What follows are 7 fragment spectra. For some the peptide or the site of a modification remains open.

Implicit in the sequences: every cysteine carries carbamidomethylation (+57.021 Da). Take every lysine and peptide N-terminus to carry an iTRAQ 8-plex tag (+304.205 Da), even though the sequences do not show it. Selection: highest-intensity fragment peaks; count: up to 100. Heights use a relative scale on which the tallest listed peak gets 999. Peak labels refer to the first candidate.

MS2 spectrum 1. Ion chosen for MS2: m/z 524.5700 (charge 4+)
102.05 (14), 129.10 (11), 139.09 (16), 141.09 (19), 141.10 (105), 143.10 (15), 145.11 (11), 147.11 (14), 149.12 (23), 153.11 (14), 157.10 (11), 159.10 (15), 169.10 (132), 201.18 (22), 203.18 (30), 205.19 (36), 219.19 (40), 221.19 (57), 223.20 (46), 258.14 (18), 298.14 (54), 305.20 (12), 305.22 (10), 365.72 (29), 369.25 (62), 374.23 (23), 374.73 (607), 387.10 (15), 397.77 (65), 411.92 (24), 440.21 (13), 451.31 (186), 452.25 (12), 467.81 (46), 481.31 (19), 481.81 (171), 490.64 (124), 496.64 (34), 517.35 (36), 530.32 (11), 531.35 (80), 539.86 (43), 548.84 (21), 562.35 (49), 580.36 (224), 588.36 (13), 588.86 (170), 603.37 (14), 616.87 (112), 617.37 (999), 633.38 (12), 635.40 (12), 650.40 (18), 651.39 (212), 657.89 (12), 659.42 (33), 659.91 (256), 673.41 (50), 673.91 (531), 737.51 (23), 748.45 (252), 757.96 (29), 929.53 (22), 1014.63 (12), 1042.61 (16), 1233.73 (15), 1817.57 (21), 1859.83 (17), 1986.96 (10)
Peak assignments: 451.31 y1 | 580.36 y2 | 651.39 y3 | 748.45 y4 | 374.73 y4++ | 737.51 b1 | 369.25 b1++ | 397.77 b2++ | 481.81 b4++ | 531.35 b5++ | 588.86 b6++ | 1233.73 b7 | 617.37 b7++ | 673.91 b8++ | 757.96 b10++ | 562.35 y2-H2O | 633.38 y3-H2O | 365.72 y4-H2O++ | 141.10 int. PA-CO | 169.10 int. PA | 298.14 int. PAE | 440.21 int. PAVDG | 102.05 imm(E) | 305.22 cleaved tag
Best candidate: KGPAVDGLPAEK via the M+1 peak (0.99)
Mods: only the fixed ones; Formula: C73[13C]21H160N23[15N]3O26; Explained intensity: 74%; Order not shown by the fragments: P3-A4

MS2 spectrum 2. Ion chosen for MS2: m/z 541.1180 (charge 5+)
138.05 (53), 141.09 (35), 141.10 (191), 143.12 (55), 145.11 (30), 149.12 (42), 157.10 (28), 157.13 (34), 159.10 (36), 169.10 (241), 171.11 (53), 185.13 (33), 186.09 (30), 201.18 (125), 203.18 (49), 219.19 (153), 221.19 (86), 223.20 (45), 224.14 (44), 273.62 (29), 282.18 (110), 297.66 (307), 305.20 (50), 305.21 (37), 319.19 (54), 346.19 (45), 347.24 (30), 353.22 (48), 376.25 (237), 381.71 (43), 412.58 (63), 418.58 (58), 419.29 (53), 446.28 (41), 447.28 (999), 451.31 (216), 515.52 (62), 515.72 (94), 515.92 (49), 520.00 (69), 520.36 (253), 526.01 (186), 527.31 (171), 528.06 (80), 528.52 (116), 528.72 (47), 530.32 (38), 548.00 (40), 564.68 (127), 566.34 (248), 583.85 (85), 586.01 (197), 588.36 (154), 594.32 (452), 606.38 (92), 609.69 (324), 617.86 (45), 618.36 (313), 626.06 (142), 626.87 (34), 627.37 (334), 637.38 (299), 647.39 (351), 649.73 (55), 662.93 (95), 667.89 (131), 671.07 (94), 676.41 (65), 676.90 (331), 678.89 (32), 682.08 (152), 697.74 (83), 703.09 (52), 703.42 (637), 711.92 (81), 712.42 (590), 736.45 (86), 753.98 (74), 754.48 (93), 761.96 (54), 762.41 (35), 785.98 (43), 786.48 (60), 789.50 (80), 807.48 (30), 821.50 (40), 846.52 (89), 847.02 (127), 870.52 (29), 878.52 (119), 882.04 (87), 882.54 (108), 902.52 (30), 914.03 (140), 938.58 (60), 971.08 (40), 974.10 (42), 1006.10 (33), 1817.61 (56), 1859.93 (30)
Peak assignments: 451.31 y1 | 520.36 y3++ | 347.24 y3+++ | 606.38 y5++ | 662.93 y6++ | 785.98 y8++ | 821.50 y9++ | 548.00 y9+++ | 878.52 y10++ | 586.01 y10+++ | 914.03 y11++ | 609.69 y11+++ | 647.39 y12+++ | 1006.10 y13++ | 671.07 y13+++ | 703.42 y14+++ | 376.25 b1 | 447.28 b2 | 594.32 b3 | 762.41 b5 | 753.98 y8-CH4SO++ | 789.50 y9-CH4SO++ | 846.52 y10-CH4SO++ | 882.04 y11-CH4SO++ | 974.10 y13-CH4SO++ | 530.32 b3-CH4SO | 627.37 b4-CH4SO | 882.54 b7-CH4SO | 419.29 a2 | 282.18 int. PAL | 353.22 int. PALA | 305.21 cleaved tag | 754.48 y8-CH4SO++ 13C | 786.48 y8++ 13C | 847.02 y10-CH4SO++ 13C
Best candidate: AAM(ox)PALANAM(ox)VIGDKRK (0.99)
Mods: oxidation on M3 and oxidation on M10; Formula: C96[13C]21H205N32[15N]3O32S2; Error: -0.4 ppm; Explained intensity: 48%; Order not shown by the fragments: M10-V11, G13-D14, K15-R16

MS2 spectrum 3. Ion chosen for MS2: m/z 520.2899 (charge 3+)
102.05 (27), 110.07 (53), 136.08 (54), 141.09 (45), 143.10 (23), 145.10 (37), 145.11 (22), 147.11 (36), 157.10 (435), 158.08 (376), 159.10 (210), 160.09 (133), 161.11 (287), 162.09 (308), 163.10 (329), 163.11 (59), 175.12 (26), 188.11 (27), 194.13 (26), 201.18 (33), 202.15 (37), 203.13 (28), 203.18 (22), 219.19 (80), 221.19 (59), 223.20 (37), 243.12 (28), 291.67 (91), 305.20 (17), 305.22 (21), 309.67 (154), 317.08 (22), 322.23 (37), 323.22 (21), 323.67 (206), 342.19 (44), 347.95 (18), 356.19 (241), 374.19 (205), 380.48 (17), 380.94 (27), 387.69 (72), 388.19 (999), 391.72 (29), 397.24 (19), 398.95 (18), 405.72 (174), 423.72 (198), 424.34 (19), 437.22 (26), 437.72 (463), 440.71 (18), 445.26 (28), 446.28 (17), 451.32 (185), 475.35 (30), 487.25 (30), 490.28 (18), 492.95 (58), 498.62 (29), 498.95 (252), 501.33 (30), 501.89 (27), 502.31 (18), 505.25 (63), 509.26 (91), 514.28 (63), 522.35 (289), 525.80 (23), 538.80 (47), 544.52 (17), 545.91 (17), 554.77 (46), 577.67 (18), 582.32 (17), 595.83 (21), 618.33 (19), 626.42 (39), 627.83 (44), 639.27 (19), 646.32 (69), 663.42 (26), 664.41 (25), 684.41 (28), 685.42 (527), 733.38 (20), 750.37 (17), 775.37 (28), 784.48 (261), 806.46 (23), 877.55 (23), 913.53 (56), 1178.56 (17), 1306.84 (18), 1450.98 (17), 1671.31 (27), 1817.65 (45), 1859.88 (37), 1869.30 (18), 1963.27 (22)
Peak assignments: 451.32 y1 | 522.35 y2 | 685.42 y3 | 784.48 y4 | 913.53 y5 | 525.80 y6++ | 509.26 b2 | 646.32 b3 | 323.67 b3++ | 775.37 b4 | 388.19 b4++ | 437.72 b5++ | 554.77 b7++ | 445.26 b2-CH4SO | 582.32 b3-CH4SO | 618.33 a3 | 498.95 precursor-CH4SO+++ | 514.28 precursor-H2O+++ | 102.05 imm(E) | 110.07 imm(H) | 136.08 imm(Y) | 305.22 cleaved tag
Best candidate: GM(ox)HEVYAK (0.99)
Mods: oxidation on M2; Formula: C55[13C]14H111N17[15N]2O19S; Error: +2.8 ppm; Explained intensity: 43%; Order not shown by the fragments: G1-M2

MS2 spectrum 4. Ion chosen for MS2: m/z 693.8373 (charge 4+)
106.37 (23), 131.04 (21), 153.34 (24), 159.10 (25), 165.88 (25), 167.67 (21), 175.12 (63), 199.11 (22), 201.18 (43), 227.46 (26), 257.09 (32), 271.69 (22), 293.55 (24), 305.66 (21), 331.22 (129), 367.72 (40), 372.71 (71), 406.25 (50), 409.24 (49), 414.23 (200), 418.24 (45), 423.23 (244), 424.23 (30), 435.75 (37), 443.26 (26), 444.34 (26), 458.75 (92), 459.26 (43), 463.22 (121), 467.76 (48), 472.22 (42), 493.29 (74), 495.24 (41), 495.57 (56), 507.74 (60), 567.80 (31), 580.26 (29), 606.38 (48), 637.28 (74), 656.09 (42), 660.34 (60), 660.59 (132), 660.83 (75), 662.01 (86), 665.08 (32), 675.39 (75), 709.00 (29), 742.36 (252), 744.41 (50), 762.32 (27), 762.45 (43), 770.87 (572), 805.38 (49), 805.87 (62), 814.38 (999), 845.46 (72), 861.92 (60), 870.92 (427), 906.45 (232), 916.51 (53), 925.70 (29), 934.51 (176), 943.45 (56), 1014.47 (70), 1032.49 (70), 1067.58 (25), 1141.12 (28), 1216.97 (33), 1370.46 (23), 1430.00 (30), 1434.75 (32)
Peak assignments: 175.12 y1 | 331.22 y2 | 580.26 y10++ | 637.28 y11++ | 742.36 y13++ | 495.24 y13+++ | 770.87 y14++ | 814.38 y15++ | 870.92 y16++ | 906.45 y17++ | 406.25 b1 | 493.29 b2 | 606.38 b3 | 1032.49 b7 | 805.38 y15-H2O++ | 805.87 y15-NH3++ | 861.92 y16-H2O++ | 675.39 b4-H3PO4 | 943.45 b6-H2O | 934.51 b7-H3PO4 | 1014.47 b7-H2O | 495.57 y13+++ 13C
Best candidate: TSLS(ph)STALSGPLNTEEGAPEDRR (0.75); alternatively TSLSS(ph)TALSGPLNTEEGAPEDRR (0.20)

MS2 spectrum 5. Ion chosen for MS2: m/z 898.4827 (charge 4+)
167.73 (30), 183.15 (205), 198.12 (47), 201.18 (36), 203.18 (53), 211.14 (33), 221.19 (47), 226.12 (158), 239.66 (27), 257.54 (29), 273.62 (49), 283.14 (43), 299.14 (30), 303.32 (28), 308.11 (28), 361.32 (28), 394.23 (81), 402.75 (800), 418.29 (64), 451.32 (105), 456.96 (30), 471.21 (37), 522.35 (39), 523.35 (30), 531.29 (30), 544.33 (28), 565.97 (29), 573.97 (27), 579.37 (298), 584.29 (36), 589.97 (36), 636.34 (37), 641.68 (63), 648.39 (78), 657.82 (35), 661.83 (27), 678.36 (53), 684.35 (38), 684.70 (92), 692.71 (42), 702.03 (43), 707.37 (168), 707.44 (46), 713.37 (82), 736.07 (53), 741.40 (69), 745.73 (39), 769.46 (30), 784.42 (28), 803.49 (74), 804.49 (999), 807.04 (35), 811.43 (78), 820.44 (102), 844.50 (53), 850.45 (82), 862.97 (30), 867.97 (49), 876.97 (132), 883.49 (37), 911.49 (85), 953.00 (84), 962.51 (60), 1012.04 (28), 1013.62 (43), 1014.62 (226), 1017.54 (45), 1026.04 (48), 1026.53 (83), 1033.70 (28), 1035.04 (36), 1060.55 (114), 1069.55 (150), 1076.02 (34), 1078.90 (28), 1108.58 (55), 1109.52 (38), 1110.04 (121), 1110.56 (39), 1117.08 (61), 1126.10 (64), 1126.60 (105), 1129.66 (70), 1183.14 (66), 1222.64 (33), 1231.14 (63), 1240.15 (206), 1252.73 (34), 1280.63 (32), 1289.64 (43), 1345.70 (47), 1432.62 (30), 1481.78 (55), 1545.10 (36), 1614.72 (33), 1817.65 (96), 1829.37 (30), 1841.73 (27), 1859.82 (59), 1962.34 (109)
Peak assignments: 451.32 y1 | 522.35 y2 | 579.37 y3 | 707.44 y4 | 804.49 y5 | 402.75 y5++ | 1014.62 y7 | 1129.66 y8 | 418.29 b1 | 648.39 b3 | 844.50 b5 | 1252.73 b9 | 1481.78 b11 | 741.40 b11++ | 820.44 b13++ | 876.97 b14++ | 394.23 y5-NH3++ | 811.43 b13-H2O++ | 867.97 b14-H2O++ | 911.49 b15-H3PO4++ | 1026.04 b17-H3PO4++ | 1069.55 b18-H3PO4++ | 1109.52 b18-H2O++ | 1110.04 b18-NH3++ | 1126.10 b19-H3PO4++ | 1222.64 b20-H2O++ | 1240.15 b21-H3PO4++ | 1280.63 b21-NH3++ | 183.15 int. PI-CO | 198.12 int. PQ-CO | 211.14 int. PI | 226.12 int. PQ | 283.14 int. PQG | 1026.53 b17-H3PO4++ 13C | 1110.56 b18-NH3++ 13C | 1126.60 b19-H3PO4++ 13C
Best candidate: ITEPVHTGLNDGTIS(ph)TQSLLDPIPQGAK (0.45); alternatively ITEPVHTGLNDGT(ph)ISTQSLLDPIPQGAK (0.35); alternatively ITEPVHTGLNDGTISTQS(ph)LLDPIPQGAK (0.10); alternatively ITEPVHTGLNDGTIST(ph)QSLLDPIPQGAK (0.05)

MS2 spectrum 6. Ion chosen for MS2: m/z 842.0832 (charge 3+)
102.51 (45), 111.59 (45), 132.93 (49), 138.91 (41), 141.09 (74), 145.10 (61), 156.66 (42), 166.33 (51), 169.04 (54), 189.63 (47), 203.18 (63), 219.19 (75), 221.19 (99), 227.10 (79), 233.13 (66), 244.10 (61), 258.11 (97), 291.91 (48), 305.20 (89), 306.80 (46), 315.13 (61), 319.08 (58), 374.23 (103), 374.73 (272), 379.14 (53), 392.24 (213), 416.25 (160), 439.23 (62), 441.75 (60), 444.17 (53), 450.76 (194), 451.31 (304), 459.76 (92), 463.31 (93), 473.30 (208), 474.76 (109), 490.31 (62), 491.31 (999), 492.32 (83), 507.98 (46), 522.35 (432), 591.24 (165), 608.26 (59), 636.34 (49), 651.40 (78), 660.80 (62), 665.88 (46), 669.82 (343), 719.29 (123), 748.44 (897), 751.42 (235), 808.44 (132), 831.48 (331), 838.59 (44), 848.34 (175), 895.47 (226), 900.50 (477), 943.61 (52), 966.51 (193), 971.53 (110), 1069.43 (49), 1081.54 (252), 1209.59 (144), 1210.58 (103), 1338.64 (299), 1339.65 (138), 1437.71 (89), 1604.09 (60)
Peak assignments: 451.31 y1 | 522.35 y2 | 651.40 y3 | 748.44 y4 | 374.73 y4++ | 392.24 b1 | 491.31 b2 | 751.42 b4 | 808.44 b5 | 895.47 b6 | 966.51 b7 | 1081.54 b8 | 1209.59 b9 | 1338.64 b10 | 1437.71 b11 | 831.48 y5-H3PO4 | 416.25 y5-H3PO4++ | 459.76 y6-H3PO4++ | 473.30 b2-H2O | 463.31 a2 | 227.10 int. PE | 258.11 int. QE | 315.13 int. ADQ | 444.17 int. ADQE | 591.24 int. PYGSAD | 305.20 cleaved tag | 492.32 b2 13C | 1210.58 b9 13C | 1339.65 b10 13C
Best candidate: SVPYGSADQEVAST(ph)PEAK (0.95)
Mods: phosphorylation on T14; Formula: C92[13C]14H171N26[15N]2O40P; Error: -3.1 ppm; Explained intensity: 66%; Order not shown by the fragments: P3-Y4, A12-T14

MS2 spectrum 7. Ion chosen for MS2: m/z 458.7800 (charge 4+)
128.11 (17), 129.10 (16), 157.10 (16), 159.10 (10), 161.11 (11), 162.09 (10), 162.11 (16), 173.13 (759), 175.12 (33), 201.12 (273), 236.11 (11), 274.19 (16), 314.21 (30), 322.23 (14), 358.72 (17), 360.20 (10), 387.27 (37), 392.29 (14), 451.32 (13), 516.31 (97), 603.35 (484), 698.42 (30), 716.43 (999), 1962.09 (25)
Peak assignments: -
Best candidate: unidentified

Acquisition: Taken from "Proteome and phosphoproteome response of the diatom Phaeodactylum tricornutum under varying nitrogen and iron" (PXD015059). organism=Phaeodactylum tricornutum. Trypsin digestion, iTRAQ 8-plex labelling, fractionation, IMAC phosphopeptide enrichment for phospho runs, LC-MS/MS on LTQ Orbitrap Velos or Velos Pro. For these measurements the instrument was LTQ Orbitrap Velos.